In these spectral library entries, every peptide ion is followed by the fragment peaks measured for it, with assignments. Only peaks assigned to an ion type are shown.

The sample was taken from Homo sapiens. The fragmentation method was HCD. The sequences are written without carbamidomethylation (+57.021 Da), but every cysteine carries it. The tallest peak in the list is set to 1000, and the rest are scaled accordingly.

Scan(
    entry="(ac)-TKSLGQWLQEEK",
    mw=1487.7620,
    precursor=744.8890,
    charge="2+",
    mz_values=np.array([101.071, 129.102, 130.086, 147.113, 159.092, 244.165, 258.145, 272.160, 276.155, 341.182, 359.191, 387.188, 405.197, 408.197, 516.231, 533.257, 646.340, 832.421, 960.470, 1017.499, 1130.574, 1217.616]),
    intensity_values=np.array([101, 552, 320, 645, 220, 219, 175, 1000, 85, 238, 585, 102, 80, 102, 107, 334, 354, 321, 78, 693, 335, 989]),
    label=["imm(Q)", "y1-H2O", "y1-NH3", "y1", "imm(W)", "a2", "y2-H2O", "b2", "y2", "b3-H2O", "b3", "y3-H2O", "y3", "y6-NH3++", "y4-NH3", "y4", "y5", "y6", "y7", "y8", "y9", "y10"]
)
Match confidence: probable